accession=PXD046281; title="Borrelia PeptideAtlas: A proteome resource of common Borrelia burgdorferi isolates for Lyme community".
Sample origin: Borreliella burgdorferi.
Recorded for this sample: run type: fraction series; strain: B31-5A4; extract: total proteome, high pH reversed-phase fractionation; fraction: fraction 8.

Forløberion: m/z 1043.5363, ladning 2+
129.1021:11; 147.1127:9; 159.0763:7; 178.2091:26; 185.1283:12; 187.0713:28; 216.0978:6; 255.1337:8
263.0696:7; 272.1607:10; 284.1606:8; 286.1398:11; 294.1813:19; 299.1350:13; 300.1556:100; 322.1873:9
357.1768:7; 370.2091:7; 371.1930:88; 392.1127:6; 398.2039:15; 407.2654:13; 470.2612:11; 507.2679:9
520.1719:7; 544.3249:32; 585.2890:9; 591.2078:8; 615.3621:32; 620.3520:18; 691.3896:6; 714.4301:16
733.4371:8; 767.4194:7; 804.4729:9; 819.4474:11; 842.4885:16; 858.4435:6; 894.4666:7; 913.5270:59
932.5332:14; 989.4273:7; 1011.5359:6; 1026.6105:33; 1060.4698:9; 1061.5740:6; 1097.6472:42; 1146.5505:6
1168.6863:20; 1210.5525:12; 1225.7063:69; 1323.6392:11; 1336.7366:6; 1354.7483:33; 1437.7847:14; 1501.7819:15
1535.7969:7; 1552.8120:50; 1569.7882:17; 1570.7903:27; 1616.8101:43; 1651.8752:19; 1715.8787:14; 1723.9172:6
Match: DALAVDM(ox)EGAAIAQVAHIFK 99%
Modifications: oxidation on M7
Elemental formula: C92H148N24O29S
Error: +0.8 ppm
Share of listed intensity explained: 76%
Bonds covered: 18 of 19
Neutral mass: 2085.058 Da
Ion assignments: {"y_1": 147.1127, "y_2": 294.1813, "y_3": 407.2654, "y_4": 544.3249, "y_5": 615.3621, "y_6": 714.4301, "y_7": 842.4885, "y_8": 913.5270, "y_9": 1026.6105, "y_10": 1097.6472, "y_11": 1168.6863, "y_12": 1225.7063, "y_13": 1354.7483, "y_14": 1501.7819, "y_15": 1616.8101, "y_16": 1715.8787, "y_16(2+)": 858.4435, "b_2": 187.0713, "b_3": 300.1556, "b_4": 371.1930, "b_5": 470.2612, "b_6": 585.2890, "b_10": 989.4273, "b_11": 1060.4698, "y_1-H2O": 129.1021, "y_13-H2O": 1336.7366, "y_14-CH4SO": 1437.7847, "y_15-CH4SO": 1552.8120, "y_16-CH4SO": 1651.8752, "a_2": 159.0763, "a_3": 272.1607, "precursor-CH4SO(2+)": 1011.5359, "int AL": 185.1283, "int DM(ox)": 263.0696, "int AVD": 286.1398, "int AHI": 322.1873, "int AQVA": 370.2091, "int DM(ox)E": 392.1127}